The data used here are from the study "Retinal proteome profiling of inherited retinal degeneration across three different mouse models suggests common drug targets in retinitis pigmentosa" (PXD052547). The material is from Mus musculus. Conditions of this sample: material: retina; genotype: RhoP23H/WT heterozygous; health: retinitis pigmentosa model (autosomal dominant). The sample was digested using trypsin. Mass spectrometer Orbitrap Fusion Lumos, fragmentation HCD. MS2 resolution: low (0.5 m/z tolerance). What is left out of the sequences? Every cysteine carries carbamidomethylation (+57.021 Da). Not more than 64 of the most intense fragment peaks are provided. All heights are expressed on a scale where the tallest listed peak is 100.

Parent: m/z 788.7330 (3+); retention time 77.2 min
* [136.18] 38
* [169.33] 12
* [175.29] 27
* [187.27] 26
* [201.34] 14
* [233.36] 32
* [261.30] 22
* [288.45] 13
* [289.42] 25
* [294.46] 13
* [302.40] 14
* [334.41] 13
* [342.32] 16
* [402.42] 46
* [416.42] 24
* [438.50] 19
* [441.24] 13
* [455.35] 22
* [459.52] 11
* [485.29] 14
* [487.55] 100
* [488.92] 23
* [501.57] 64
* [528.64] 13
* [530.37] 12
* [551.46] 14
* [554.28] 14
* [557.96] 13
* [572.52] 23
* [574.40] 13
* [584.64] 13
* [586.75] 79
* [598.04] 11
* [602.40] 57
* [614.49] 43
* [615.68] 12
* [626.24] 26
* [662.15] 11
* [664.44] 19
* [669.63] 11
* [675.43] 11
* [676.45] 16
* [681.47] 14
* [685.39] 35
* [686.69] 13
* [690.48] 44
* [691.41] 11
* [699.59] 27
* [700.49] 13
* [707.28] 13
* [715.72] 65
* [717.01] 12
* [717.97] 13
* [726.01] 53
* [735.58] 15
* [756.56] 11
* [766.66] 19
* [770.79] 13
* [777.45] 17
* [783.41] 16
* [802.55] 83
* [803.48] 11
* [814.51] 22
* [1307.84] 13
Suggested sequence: M[Oxidation]LPTIIADNAGYDSADLVAQLR with an M+1 precursor (75%) or M[Oxidation]LPTIIADN[Deamidated]AGYDSADLVAQLR (15%)
Neutral mass: 2363.177 Da (M+1 peak)
Annotated peaks, taking the likeliest candidate: 175.29 = y(1), 288.45 = y(2), 416.42 = y(3), 487.55 = y(4), 586.75 = y(5), 699.59 = y(6), 814.51 = y(7), 626.24 = y(11) 2+, 1307.84 = y(12), 261.30 = b(2), 459.52 = b(4), 572.52 = b(5), 685.39 = b(6), 756.56 = b(7), 766.66 = b(15)-H2O 2+, 233.36 = a(2), 136.18 = imm Y, 700.49 = y(6) isotope